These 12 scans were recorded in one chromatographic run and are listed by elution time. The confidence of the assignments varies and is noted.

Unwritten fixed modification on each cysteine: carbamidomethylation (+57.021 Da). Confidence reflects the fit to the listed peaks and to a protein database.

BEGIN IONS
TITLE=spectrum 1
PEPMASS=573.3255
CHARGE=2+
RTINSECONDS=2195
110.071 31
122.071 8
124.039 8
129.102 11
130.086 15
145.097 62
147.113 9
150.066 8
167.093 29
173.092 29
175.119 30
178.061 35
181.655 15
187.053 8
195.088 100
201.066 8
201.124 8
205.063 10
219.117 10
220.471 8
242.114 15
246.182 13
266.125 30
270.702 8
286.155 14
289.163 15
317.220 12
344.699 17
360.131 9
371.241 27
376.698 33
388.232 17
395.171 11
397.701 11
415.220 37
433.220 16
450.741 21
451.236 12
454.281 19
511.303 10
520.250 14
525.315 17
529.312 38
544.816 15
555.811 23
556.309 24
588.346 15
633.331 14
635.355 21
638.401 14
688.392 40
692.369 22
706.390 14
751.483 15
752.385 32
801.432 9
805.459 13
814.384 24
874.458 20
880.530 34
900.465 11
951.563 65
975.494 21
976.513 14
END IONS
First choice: GHAELIAHAVK
P(correct): 99%
From protein: Riboflavin biosynthesis protein (ribF, I6X5C9); Location: 37-47
Marked peaks: 110.07 (immonium H), 129.10 (y1-18), 130.09 (y1-17), 147.11 (y1), 167.09 (a2), 195.09 (b2), 246.18 (y2), 266.13 (b3), 317.22 (y3), 395.17 (b4), 415.22 (b8^2+), 450.74 (b9^2+), 454.28 (y4), 525.32 (y5), 544.82 (y10^2+), 638.40 (y6), 692.37 (b7), 751.48 (y7), 880.53 (y8), 900.47 (b9), 951.56 (y9)

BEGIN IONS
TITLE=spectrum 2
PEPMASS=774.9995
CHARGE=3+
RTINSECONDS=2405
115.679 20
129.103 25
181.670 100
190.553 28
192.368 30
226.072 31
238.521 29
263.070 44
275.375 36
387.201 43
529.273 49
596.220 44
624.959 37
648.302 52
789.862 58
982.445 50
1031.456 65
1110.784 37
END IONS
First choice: M(+15.99)DPNGSGAGPESHDAAFHAAPDR
P(correct): 60%
Marked peaks: 263.07 (b2), 387.20 (y3), 529.27 (y5), 982.45 (y20^2+)

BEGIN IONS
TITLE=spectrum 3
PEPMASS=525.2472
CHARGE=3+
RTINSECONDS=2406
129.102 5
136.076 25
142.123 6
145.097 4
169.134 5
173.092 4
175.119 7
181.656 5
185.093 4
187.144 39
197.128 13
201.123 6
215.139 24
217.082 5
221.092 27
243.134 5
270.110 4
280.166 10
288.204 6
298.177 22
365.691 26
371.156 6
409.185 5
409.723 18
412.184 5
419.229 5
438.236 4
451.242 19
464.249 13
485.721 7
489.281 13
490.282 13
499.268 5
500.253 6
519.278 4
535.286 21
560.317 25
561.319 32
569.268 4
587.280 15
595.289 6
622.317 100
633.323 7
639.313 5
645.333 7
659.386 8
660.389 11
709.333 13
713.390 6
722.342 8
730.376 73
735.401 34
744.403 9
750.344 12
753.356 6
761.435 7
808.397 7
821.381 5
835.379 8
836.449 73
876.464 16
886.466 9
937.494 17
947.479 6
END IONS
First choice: RIDDSYANGYANSK
P(correct): 90%
From protein: Carboxylic acid reductase (car, Q50631); Location: 937-950
Marked peaks: 129.10 (y1-18), 136.08 (immonium Y), 419.23 (y4), 485.72 (y9-17^2+), 500.25 (b4), 569.27 (b5-18), 587.28 (b5), 639.31 (y6), 750.34 (b6), 753.36 (y7), 821.38 (b7)
Another precursor seems to contribute: LTTISASTTR, charge 2, m/z 525.79; its peaks: 175.12 (y1), 215.14 (b2), 464.25 (y4), 535.29 (y5), 622.32 (y6), 735.40 (y7), 836.45 (y8), 937.49 (y9)

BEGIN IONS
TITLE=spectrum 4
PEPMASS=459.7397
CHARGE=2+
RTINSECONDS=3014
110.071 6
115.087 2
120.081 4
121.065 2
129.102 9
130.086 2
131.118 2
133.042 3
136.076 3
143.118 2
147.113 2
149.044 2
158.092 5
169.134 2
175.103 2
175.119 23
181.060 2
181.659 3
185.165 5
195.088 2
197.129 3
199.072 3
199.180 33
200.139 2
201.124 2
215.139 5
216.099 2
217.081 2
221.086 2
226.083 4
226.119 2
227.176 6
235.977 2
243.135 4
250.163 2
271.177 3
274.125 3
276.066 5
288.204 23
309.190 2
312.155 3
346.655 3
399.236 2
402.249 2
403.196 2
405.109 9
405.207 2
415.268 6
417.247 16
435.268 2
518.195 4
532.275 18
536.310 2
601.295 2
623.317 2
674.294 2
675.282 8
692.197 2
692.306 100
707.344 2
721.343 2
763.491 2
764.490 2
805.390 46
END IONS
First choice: ILCDEIR
P(correct): 99%
From protein: Bifunctional (p)ppGpp synthase/hydrolase RelA (relA, P9WHG9); Location: 271-277
Marked peaks: 133.04 (immonium C(cam)), 158.09 (y1-17), 175.12 (y1), 199.18 (a2), 215.14 (internal EI-28), 227.18 (b2), 243.14 (internal EI), 271.18 (y2-17), 274.13 (internal LC), 276.07 (internal CD), 288.20 (y2), 346.66 (y5^2+), 399.24 (y3-18), 403.20 (y6^2+), 405.11 (internal CDE), 417.25 (y3), 518.20 (internal LCDE), 532.28 (y4), 674.29 (y5-18), 675.28 (y5-17), 692.31 (y5), 805.39 (y6)

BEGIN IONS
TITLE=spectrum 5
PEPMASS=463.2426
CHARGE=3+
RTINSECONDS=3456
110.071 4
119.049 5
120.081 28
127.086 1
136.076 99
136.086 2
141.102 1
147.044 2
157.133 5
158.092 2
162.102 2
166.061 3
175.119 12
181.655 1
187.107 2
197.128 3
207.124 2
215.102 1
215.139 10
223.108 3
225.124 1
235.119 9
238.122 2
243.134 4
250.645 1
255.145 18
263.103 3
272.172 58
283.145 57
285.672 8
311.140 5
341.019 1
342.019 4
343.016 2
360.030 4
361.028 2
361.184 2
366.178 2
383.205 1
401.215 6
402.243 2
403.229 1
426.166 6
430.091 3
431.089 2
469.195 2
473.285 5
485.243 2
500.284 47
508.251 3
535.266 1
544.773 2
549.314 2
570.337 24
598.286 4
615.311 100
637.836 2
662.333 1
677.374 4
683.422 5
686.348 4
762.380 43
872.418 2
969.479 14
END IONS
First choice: LAPHPWGEPVER
P(correct): 90%
From protein: Uncharacterized protein Rv0906 (Rv0906, P9WKP3); Location: 326-337
Marked peaks: 110.07 (immonium H), 157.13 (a2), 158.09 (y1-17), 175.12 (y1), 250.65 (y4^2+), 403.23 (y3), 485.24 (y8^2+), 500.28 (y4), 686.35 (y6), 969.48 (y8)
Another precursor seems to contribute: YFDVEPR, charge 2, m/z 463.22; its peaks: 272.17 (y2), 311.14 (b2), 401.22 (y3), 426.17 (b3), 615.31 (y5), 762.38 (y6)

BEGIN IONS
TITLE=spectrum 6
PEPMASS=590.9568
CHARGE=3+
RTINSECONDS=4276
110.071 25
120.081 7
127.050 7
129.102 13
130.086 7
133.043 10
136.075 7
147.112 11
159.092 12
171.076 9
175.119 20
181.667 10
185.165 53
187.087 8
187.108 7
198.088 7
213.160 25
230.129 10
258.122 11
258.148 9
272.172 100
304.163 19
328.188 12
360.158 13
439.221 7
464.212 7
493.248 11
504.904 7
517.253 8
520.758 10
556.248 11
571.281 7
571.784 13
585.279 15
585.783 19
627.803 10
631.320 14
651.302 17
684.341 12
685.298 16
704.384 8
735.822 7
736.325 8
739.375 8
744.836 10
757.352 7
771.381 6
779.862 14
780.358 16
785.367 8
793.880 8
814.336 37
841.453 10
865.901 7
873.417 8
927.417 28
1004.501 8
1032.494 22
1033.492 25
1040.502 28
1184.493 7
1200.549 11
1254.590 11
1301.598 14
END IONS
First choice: IVAWTDEDHDLTVEK
P(correct): 90%
From protein: Long-chain-fatty-acid--CoA ligase FadD13 (fadD12, O06831); Location: 163-177
Marked peaks: 110.07 (immonium H), 129.10 (y1-18), 130.09 (y1-17), 147.11 (y1), 159.09 (immonium W), 185.17 (a2), 213.16 (b2), 230.13 (y4-17^2+), 258.15 (y2-18), 585.28 (precursor-17^3+), 651.30 (y11^2+), 704.38 (y6), 735.82 (y12-17^2+), 736.33 (y12-17^2+ iso1), 779.86 (y13^2+), 780.36 (y13^2+ iso1), 841.45 (y7), 1200.55 (y10), 1301.60 (y11)

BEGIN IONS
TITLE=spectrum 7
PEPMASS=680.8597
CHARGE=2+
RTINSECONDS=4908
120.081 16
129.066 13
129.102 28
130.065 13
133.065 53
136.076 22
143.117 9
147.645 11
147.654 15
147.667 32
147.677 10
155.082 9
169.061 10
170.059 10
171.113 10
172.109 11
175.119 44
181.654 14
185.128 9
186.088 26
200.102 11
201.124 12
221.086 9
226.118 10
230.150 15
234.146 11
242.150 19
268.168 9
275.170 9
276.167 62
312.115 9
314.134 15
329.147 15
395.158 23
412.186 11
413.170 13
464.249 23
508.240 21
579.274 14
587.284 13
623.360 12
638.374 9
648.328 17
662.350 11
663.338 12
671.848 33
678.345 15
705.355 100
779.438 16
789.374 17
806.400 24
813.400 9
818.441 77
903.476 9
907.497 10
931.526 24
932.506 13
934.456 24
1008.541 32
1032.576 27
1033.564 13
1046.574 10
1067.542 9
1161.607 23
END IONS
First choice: QAETLLGSLGDTR
P(correct): 99%
From protein: Mce-family protein Mce4F (mce4F, I6YC95); Location: 145-157
Marked peaks: 172.11 (a2), 175.12 (y1), 200.10 (b2), 276.17 (y2), 312.12 (b3-17), 329.15 (b3), 412.19 (b4-18), 413.17 (b4-17), 648.33 (y6), 671.85 (precursor-18^2+), 705.36 (y7), 818.44 (y8), 931.53 (y9), 1032.58 (y10), 1067.54 (b11-18), 1161.61 (y11)

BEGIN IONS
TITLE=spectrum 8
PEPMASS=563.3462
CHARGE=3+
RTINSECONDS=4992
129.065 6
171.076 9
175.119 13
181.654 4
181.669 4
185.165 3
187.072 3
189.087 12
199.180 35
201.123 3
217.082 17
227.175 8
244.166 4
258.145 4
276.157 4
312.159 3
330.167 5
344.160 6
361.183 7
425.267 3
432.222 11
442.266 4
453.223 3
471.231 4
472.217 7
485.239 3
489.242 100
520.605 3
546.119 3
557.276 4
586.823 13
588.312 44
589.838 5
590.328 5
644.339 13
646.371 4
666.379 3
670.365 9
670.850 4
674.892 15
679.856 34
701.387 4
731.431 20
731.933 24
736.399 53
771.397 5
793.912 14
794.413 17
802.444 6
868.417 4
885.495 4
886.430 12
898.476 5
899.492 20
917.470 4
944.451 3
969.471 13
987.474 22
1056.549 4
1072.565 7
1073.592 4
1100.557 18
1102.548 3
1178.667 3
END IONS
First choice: LILGLGTQIRPHIEK
P(correct): 90%
From protein: Uncharacterized protein Rv1360 (Rv1360, P9WM03); Location: 90-104
Marked peaks: 199.18 (a2), 227.18 (b2), 258.15 (y2-18), 276.16 (y2), 589.84 (y10^2+), 646.37 (y11^2+), 666.38 (y12-17^2+), 674.89 (y12^2+), 731.43 (y13^2+), 731.93 (y13^2+ iso1), 1178.67 (y10)
Another precursor seems to contribute: TDLADRVDTLVGAGER, charge 3, m/z 563.29; its peaks: 175.12 (y1), 217.08 (b2), 330.17 (b3), 361.18 (y3), 432.22 (y4), 489.24 (y5), 588.31 (y6), 771.40 (b7), 802.44 (y8), 886.43 (b8), 917.47 (y9), 987.47 (b9), 1100.56 (b10)

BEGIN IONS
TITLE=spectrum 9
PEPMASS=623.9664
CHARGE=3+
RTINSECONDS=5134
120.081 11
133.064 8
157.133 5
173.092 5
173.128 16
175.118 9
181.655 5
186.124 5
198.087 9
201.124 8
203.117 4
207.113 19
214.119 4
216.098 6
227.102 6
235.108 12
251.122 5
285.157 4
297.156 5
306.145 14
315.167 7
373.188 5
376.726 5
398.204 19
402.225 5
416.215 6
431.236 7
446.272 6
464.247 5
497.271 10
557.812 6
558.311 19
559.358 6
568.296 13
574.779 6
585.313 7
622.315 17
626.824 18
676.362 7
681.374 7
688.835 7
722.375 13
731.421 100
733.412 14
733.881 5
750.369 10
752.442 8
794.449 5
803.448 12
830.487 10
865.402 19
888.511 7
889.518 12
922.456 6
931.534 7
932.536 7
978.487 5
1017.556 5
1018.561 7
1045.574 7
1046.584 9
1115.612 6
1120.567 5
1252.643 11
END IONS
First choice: AESSDFIAAIDQGTTSTR
P(correct): 90%
From protein: Glycerol kinase (glpK, P9WPK1); Location: 11-28
Marked peaks: 120.08 (immonium F), 173.09 (a2), 175.12 (y1), 464.25 (y4), 622.32 (y6), 750.37 (y7), 865.40 (y8), 978.49 (y9), 1120.57 (y11)
Another precursor seems to contribute: SLNTVPFQIAR, charge 2, m/z 623.35; its peaks: 201.12 (b2), 315.17 (b3), 416.22 (b4), 731.42 (y6), 830.49 (y7), 931.53 (y8), 1045.57 (y9)

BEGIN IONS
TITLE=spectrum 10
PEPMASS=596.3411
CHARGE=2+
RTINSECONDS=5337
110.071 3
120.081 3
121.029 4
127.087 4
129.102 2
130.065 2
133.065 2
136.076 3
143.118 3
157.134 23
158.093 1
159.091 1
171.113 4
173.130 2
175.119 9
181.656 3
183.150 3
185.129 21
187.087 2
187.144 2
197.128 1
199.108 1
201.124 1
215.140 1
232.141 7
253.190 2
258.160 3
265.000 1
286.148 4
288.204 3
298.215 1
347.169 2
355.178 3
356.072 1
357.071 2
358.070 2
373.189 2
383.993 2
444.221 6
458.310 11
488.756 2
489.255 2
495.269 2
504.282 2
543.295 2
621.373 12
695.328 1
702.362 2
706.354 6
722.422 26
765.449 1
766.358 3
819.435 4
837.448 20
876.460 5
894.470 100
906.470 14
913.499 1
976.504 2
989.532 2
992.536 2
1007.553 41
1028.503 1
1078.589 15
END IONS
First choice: LAIGDTYGLIR
P(correct): 99%
From protein: Phosphatidylserine decarboxylase proenzyme (psd, P9WHQ5); Location: 187-197
Marked peaks: 136.08 (immonium Y), 143.12 (internal IG-28), 157.13 (a2), 158.09 (y1-17), 171.11 (internal IG), 175.12 (y1), 185.13 (b2), 288.20 (y2), 298.22 (b3), 458.31 (y4), 504.28 (y9^2+), 621.37 (y5), 722.42 (y6), 819.44 (y7-18), 837.45 (y7), 876.46 (y8-18), 894.47 (y8), 1007.55 (y9), 1078.59 (y10)

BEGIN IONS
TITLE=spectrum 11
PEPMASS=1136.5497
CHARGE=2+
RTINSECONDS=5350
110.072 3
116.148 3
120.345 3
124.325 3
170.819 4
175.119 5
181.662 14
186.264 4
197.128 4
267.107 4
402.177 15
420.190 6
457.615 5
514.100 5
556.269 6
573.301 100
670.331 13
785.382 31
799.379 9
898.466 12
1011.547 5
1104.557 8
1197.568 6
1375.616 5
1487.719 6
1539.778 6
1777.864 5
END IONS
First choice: GFQSIHESDM(+15.99)LLLPDPETAR
P(correct): 90%
From protein: Glutamine synthetase (glnA1, P9WN39); Location: 60-79
Marked peaks: 110.07 (immonium H), 175.12 (y1), 267.11 (internal HE), 402.18 (b4-18), 420.19 (b4), 556.27 (y5-17), 573.30 (y5), 670.33 (b6), 785.38 (y7), 799.38 (b7), 898.47 (y8), 1011.55 (y9), 1104.56 (precursor-64^2+), 1487.72 (b13)

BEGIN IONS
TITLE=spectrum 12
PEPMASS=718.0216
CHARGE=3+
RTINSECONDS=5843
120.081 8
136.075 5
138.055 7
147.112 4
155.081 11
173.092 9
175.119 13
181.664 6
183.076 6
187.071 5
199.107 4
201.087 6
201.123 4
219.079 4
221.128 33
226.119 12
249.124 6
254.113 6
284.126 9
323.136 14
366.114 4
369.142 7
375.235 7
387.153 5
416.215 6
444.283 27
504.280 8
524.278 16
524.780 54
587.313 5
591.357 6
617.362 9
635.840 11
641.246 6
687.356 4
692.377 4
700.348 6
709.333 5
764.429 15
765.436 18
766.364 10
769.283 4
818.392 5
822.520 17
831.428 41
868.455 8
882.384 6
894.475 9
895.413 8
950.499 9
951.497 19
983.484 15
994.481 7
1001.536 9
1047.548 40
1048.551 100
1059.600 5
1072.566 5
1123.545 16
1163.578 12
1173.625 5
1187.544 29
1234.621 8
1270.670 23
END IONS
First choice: AM(+15.99)M(+15.99)FQQLPTAGLPFHFQR
P(correct): 99%
From protein: Putative glutamate--cysteine ligase 2 (Rv0433, P9WPK9); Location: 186-203
Marked peaks: 120.08 (immonium F), 155.08 (b2-64), 175.12 (y1), 219.08 (b2), 366.11 (b3), 416.22 (y6^2+), 587.31 (y4), 635.84 (y11^2+), 641.25 (b5), 692.38 (y12^2+), 818.39 (b7-64), 831.43 (y6), 882.38 (b7), 1001.54 (y8), 1072.57 (y9), 1173.63 (y10), 1270.67 (y11)
Another precursor seems to contribute: EAADPGEFLESLR, charge 2, m/z 717.35; its peaks: 201.09 (b2), 375.24 (y3), 387.15 (b4), 504.28 (y4), 617.36 (y5), 764.43 (y6), 950.50 (y8), 1047.55 (y9)

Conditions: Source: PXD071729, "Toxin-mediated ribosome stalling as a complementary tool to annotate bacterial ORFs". Sample species: Mycobacterium tuberculosis H37Rv. Digest: trypsin. The experiment used Orbitrap Eclipse as its mass spectrometer.